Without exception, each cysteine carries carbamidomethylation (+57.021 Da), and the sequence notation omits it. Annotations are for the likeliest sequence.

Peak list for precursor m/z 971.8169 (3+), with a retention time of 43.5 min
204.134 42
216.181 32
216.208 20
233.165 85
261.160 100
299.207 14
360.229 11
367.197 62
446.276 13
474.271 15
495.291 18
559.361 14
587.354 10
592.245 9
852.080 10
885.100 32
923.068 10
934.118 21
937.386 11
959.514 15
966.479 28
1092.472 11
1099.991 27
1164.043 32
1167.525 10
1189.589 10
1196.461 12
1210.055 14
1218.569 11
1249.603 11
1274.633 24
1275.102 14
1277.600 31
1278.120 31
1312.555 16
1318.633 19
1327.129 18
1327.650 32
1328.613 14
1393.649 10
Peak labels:
261.16,b2
233.17,a2
367.20,y3
204.13,y2
1164.04,y18++
885.10,y22+++
1277.60,y21++
1099.99,y17++
934.12,y23+++
1318.63,b12
1327.13,y22++
495.29,y4
474.27,b5
959.51,b9
1210.06,b20++
559.36,a6
299.21,int(GIK)
446.28,a5
360.23,b3
587.35,b6
1189.59,b11
Sequences that fit:
* IFVGGIKEDTEEYNLRDYFEKYGK [strong]
Modified residues: none
Monoisotopic mass: 2912.4232 Da
Bonds covered: 12 of 23
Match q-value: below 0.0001
Order not shown by the fragments: E8-D9, T10-E11, Y13-E20, G23-K24

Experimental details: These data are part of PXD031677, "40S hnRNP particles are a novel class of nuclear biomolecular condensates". The sample analysed here came from Homo sapiens. Protease for the digest: trypsin.